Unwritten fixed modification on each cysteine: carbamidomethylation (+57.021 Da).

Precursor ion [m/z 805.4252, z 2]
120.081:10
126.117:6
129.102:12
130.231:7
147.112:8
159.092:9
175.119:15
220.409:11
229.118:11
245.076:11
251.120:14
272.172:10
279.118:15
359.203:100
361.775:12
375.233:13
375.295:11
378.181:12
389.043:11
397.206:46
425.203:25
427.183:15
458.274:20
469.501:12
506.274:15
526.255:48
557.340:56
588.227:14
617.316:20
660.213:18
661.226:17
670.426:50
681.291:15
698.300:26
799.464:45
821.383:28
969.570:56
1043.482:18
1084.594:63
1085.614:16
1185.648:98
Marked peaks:
y1+	175.119
y2+	272.172
y3+	359.203
a4+	397.206
b4+	425.203
y4+	458.274
b5+	526.255
y5+	557.340
y6+	670.426
b7+	698.300
y7+	799.464
y9+	969.570
y10+	1084.594
y11+	1185.648
Call: [Gln->pyro-Glu]-QEAITDGLEIVVSPR
Estimated probability: 0.99
Mods: cyclisation to pyroglutamate on the N-terminus
Molecular formula: C70H116N18O25
Precursor error: -0.0 ppm
Bonds covered: 11 of 14
Organism: Homo sapiens
Observed mass: 1608.836 Da

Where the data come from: Organism: Homo sapiens. Sample details: run type: fraction series; strain: Hep3B; material: cells; health: hepatocellular carcinoma; method: Q Exactive, data-dependent LC-MS/MS; fraction: fraction 4. The data were collected using HCD fragmentation.